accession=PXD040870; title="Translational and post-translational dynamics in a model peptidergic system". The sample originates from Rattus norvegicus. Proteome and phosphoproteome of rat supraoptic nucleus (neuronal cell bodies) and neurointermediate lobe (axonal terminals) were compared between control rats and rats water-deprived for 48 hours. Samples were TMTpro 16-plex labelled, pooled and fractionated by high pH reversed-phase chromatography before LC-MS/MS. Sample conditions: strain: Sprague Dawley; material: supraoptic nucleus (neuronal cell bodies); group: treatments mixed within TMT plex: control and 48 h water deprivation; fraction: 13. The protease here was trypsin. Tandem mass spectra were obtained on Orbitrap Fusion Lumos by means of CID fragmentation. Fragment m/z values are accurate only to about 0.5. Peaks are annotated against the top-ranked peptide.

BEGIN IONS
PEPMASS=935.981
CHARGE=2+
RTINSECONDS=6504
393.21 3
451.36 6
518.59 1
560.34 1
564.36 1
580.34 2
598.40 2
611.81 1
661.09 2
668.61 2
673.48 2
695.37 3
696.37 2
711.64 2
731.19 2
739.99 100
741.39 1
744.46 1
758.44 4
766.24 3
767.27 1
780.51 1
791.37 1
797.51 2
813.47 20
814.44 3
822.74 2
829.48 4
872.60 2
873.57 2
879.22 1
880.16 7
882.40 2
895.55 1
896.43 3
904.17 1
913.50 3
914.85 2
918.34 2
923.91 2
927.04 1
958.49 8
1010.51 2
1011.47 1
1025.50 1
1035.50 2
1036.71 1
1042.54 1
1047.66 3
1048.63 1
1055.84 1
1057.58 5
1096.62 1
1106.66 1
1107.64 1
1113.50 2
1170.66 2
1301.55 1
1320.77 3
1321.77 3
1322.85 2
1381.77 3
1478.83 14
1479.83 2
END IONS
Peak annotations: 451.36 y1; 758.44 y3; 829.48 y4; 958.49 y5; 1057.58 y6; 1381.77 y9; 1478.83 y10; 739.99 y10 2+; 813.47 y11 2+; 393.21 b3; 814.44 b7; 913.50 b8; 896.43 b8-NH3; 1479.83 y10 M+1
Matches:
#1 NMFPPNLVEAC[+57.0215]FK[+304.2071] [confident, 99%]
Cleavages seen: 8 of 12 | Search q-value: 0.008 | Neutral mass: 1869.947 Da